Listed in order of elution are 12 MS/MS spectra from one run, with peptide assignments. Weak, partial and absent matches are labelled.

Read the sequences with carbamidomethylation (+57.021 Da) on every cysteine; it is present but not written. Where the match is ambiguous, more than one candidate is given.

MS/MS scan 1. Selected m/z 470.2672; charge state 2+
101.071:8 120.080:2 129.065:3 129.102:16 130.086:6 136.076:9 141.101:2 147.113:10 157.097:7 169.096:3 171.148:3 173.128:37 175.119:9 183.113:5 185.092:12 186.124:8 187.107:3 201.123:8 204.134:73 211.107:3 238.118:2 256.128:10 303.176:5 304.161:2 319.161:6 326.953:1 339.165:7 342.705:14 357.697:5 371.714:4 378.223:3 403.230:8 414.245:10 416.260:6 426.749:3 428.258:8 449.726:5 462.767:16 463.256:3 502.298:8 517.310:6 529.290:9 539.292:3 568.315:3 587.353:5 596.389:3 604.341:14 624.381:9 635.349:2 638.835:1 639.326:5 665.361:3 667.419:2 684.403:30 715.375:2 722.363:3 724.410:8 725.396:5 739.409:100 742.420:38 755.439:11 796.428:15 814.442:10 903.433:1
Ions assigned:
175.12  y1 +R
304.16  y2 +E
587.35  y5 +GII
684.40  y6 +P
342.71  y6++
755.44  y7 +A
378.22  y7++
426.75  y8++ +P
185.09  b2 +SP
256.13  b3 +A
238.12  b3-H2O
157.10  a2
Peptide matches:
* SPAPGIIER | secure
Mods: none
Chemical formula: C41H70N12O13
Calculated mass: 938.5185 Da
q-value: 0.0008
Protein's organism: Synechocystis sp.
Observed mass: 938.520 Da

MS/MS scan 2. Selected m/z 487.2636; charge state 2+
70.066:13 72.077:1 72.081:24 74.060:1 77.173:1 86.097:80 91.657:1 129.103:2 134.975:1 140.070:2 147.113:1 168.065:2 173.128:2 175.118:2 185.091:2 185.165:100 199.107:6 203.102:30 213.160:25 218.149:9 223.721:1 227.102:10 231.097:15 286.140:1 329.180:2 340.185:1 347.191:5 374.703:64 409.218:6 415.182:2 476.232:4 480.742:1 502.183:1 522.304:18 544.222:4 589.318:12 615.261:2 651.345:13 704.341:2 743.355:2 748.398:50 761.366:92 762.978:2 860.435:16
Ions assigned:
147.11  y1 +K
218.15  y2 +A
347.19  y3 +E
476.23  y4 +E
589.32  y5 +I
704.34  y6 +D
761.37  y7 +G
860.44  y8 +V
213.16  b2 +LV
129.10  y1-H2O
329.18  y3-H2O
743.36  y7-H2O
185.17  a2
286.14  internal GDI
415.18  internal GDIE
72.08  immonium V
86.10  immonium L/I
Peptide matches:
* LVGDIEEAK | secure
Mods: none
Chemical formula: C42H72N10O16
Calculated mass: 972.5128 Da
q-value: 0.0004
Protein's organism: Synechocystis sp.
Observed mass: 972.513 Da

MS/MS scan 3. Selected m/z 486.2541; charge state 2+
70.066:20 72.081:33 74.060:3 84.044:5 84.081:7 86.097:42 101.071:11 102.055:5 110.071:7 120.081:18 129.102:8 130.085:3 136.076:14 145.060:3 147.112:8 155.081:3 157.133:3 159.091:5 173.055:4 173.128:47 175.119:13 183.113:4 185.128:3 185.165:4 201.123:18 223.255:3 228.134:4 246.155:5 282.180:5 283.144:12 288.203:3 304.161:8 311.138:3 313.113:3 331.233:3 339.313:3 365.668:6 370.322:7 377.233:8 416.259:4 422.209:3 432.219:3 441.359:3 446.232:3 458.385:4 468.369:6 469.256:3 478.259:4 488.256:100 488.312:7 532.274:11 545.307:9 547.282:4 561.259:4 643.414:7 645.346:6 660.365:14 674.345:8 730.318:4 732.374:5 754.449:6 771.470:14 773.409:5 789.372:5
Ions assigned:
147.11  y1 +K
547.28  y6
660.37  y7 +L
311.14  b2 +FY
129.10  y1-H2O
130.09  y1-NH3
201.12  y2-NH3
283.14  a2
84.08  immonium K-NH3
86.10  immonium L/I
120.08  immonium F
136.08  immonium Y
Peptide matches:
* FYLNSAGAK selected as M+1 | uncertain
Observed mass: 970.494 Da (M+1 peak)

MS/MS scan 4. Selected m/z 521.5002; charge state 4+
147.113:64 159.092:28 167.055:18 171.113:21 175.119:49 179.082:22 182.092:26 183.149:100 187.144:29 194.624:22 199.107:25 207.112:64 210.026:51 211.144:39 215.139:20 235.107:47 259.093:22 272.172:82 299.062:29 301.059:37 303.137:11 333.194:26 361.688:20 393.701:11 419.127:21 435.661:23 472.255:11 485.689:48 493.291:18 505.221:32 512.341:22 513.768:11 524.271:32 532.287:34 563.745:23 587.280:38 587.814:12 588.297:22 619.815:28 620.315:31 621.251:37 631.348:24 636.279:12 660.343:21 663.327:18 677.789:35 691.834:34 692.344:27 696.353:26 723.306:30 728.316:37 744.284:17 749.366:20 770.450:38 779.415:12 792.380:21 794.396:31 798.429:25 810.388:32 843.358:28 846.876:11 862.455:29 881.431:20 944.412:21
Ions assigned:
147.11  y1 +K
333.19  y2 +W
798.43  y6
619.82  y10++
663.33  y11++ +S
691.83  y12++ +G
211.14  b2 +PI
472.26  b4 +FN
587.28  b5 +D
587.81  y10-CH4SO++
183.15  a2
159.09  immonium W
620.32  y10++ iso1
Peptide matches:
* PIFNDNGSGM[+15.9949]HVHQSLWK | probable
* PIFNDNGSGMH[+15.9949]VHQSLWK | outside chance
The peaks do not settle the modification site.
Mods: oxidation on M10
Chemical formula: C92H135N27O27S
Calculated mass: 2081.9741 Da
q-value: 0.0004
Protein's organism: Synechocystis sp.
Observed mass: 2081.972 Da

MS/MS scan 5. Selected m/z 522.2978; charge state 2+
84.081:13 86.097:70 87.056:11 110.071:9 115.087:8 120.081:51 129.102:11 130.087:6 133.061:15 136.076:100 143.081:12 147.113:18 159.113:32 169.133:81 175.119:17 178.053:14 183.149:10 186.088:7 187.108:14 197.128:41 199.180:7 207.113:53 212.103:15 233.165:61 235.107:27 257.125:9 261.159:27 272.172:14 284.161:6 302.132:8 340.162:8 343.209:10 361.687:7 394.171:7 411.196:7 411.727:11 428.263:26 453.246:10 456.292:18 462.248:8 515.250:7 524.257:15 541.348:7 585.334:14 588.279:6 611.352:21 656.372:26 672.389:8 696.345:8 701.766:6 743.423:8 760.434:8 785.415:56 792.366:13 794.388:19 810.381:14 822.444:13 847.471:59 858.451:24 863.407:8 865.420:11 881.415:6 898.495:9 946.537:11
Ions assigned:
147.11  y1 +K
760.43  y8
847.47  y9 +S
946.54  y10 +V
197.13  b2 +PV
284.16  b3 +S
129.10  y1-H2O
130.09  y1-NH3
169.13  a2
84.08  immonium K-NH3
86.10  immonium L/I
Peptide matches:
* PVSGAAMGLIK | uncertain
Observed mass: 1042.581 Da

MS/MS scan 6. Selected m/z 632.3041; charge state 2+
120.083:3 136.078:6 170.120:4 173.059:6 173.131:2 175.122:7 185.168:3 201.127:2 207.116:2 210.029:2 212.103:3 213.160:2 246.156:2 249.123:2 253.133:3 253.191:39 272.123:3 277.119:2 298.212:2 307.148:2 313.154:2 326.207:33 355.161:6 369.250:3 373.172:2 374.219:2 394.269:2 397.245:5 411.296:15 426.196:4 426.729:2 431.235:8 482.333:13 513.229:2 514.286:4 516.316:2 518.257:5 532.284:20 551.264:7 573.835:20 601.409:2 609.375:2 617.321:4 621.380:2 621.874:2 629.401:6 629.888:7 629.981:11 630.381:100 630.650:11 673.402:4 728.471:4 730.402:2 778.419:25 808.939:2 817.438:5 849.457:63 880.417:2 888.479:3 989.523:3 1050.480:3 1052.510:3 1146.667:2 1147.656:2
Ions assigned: no ion series assigned
Peptide matches: unknown
Observed mass: 1262.594 Da

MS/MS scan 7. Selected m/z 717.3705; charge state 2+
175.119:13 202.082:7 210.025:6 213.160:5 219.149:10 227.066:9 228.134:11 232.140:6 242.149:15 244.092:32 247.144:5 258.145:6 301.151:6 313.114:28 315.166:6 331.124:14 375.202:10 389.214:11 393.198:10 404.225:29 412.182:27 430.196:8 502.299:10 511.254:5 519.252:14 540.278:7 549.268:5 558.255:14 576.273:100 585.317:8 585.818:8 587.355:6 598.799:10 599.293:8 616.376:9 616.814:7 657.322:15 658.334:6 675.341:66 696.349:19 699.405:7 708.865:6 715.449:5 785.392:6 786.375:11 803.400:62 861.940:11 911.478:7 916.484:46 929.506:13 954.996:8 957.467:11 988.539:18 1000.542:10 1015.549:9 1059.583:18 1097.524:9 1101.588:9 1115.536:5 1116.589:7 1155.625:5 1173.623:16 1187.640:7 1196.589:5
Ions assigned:
175.12  y1 +R
587.36  y5
929.51  y8 +NEV
1000.54  y9 +A
1101.59  y10 +T
708.87  parent-NH3++
Peptide matches:
* FGGATANEVLAEVR | probable
Mods: none
Chemical formula: C62H100N18O21
Calculated mass: 1432.7310 Da
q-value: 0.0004
Protein's organism: Synechocystis sp.
Observed mass: 1432.726 Da

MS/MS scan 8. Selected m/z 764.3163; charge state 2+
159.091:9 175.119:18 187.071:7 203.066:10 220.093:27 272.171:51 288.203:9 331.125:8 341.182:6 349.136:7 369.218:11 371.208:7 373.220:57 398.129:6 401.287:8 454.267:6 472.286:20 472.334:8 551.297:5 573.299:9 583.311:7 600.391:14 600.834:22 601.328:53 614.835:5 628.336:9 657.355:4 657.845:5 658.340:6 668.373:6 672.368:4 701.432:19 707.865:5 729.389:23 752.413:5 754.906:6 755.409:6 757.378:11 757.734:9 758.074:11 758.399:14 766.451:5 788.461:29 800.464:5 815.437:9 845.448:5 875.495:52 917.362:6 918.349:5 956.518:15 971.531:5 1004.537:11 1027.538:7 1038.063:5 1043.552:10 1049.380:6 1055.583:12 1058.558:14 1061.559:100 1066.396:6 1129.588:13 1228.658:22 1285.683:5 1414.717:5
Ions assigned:
220.09  y2 +SN
349.14  y3 +E
187.07  b2 +EG
1066.40  b9
203.07  y2-NH3
331.13  y3-H2O
398.13  b4-H2O
917.36  b8-H2O
918.35  b8-NH3
1049.38  b9-NH3
Peptide matches:
* EGNDLYNEMIESN | favoured
Observed mass: 1526.618 Da

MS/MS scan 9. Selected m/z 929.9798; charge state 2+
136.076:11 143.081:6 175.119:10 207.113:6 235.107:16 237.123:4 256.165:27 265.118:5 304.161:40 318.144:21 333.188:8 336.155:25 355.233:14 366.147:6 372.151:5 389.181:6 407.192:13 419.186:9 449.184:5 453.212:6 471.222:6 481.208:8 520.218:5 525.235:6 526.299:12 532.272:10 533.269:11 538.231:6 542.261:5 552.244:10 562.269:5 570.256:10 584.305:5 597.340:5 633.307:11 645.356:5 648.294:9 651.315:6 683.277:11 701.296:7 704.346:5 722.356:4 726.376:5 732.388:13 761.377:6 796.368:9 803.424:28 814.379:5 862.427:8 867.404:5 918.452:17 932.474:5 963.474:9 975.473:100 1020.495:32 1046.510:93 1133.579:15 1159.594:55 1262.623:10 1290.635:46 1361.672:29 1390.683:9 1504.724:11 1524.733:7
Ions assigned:
175.12  y1 +R
333.19  y3 +SA
533.27  y5 +AE
648.29  y6 +D
761.38  y7 +I
862.43  y8 +T
963.47  y9 +T
1020.50  y10 +G
1133.58  y11 +L
1262.62  y12 +E
1390.68  y14 +GA
1504.72  y15 +N
143.08  b1 +[+43.0058]-V
256.17  b2 +L
355.23  b3 +V
526.30  b5 +NG
597.34  b6 +A
726.38  b7 +E
372.15  internal NGAE
Peptide matches:
* [+43.0058]-VLVNGAELGTTIDAESAR | probable
Mods: carbamylation on the N-terminus
Chemical formula: C77H131N23O30
Calculated mass: 1857.9432 Da
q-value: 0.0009
Protein's organism: Synechocystis sp.
Observed mass: 1857.945 Da

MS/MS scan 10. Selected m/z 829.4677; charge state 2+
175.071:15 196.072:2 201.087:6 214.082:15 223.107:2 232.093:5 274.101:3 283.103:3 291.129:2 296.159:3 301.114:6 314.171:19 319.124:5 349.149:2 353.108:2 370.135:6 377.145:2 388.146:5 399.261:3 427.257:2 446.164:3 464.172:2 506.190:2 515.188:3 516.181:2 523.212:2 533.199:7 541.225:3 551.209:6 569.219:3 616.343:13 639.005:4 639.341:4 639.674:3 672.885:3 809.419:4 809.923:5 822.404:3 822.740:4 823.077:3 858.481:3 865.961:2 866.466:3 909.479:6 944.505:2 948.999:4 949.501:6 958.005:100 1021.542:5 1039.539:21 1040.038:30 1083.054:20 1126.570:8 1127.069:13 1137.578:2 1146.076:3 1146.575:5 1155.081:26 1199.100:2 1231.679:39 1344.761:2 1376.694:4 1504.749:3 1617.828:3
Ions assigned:
858.48  y7
1021.54  y8 +Y
1231.68  y10 +PL
616.34  y10++
1344.76  y11 +L
672.89  y11++
201.09  b2 +EA
314.17  b3 +L
427.26  b4 +L
296.16  b3-H2O
399.26  a4
Peptide matches:
* EALLPLYNTNQLLR | favoured
Observed mass: 1656.921 Da

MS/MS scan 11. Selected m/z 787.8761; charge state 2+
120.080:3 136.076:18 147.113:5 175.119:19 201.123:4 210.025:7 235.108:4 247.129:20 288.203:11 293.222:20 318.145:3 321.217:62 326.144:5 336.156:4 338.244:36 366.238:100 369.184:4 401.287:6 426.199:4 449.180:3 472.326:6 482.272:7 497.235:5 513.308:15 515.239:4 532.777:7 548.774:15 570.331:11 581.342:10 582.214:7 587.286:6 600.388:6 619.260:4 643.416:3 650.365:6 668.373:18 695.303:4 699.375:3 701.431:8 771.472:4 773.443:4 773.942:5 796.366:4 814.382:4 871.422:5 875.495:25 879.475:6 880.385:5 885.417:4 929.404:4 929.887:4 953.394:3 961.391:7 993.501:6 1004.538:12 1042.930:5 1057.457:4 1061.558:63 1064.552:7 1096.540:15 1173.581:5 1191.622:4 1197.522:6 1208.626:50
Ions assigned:
247.13  y2 +LD
235.11  b2 +YA
336.16  b3 +T
814.38  b7
885.42  b8 +A
1057.46  b10 +GD
318.15  b3-H2O
796.37  b7-H2O
1197.52  b12-H2O
136.08  immonium Y
Peptide matches:
* YATYAMLAGDASILD | favoured
Observed mass: 1573.738 Da

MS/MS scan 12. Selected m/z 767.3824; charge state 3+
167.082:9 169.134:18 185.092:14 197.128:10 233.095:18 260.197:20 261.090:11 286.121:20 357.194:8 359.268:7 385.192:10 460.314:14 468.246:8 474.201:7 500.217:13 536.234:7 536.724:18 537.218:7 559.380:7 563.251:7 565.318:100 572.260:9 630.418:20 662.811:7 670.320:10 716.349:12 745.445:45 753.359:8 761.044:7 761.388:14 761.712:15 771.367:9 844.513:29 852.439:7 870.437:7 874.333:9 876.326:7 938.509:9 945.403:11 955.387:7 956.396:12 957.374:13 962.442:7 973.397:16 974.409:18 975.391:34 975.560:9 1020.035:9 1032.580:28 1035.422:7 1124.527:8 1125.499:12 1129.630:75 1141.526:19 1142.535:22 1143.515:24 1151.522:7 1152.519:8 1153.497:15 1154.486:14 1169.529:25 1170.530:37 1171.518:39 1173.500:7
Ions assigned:
260.20  y2 +LK
359.27  y3 +V
460.31  y4 +T
559.38  y5 +V
630.42  y6 +A
745.45  y7 +D
844.51  y8 +V
975.56  y9 +M
1032.58  y10 +G
1129.63  y11 +P
565.32  y11++
876.33  b7
975.39  b8 +V
1171.52  b10 +PV
957.37  b8-H2O
1153.50  b10-H2O
1154.49  b10-NH3
1143.52  a10
761.39  parent-H2O+++
761.71  parent-NH3+++
169.13  internal VP-CO
197.13  internal VP
286.12  internal PGM
385.19  internal VPGM
500.22  internal PGMVD
Peptide matches:
* EMYNSLNVPVPGMVDAVTVLK with an aluminium ion in place of three protons (+23.958 Da) (unlocalised) | probable
Protein's organism: Synechocystis sp.
Observed mass: 2299.125 Da

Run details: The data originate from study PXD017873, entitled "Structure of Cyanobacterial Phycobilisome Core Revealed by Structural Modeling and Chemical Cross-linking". The origin of the sample is Synechocystis sp. PCC 6803 substr. GT-S. The study aims to model the structure of the cyanobacterial phycobilisome core and its coupling to the photosystems. Isolated phycobilisome core preparations were cross-linked with an isotope-coded cross-linker, and the cross-links were identified by mass spectrometry. The cross-link restraints were combined with homology modeling. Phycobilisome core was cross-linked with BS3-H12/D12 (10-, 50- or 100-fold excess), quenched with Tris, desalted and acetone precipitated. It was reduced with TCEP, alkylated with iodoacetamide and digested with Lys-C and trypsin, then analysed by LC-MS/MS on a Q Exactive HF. Recorded for this sample: treatment: BS3 chemical cross-linking. Protease: trypsin. The data come from Q Exactive HF.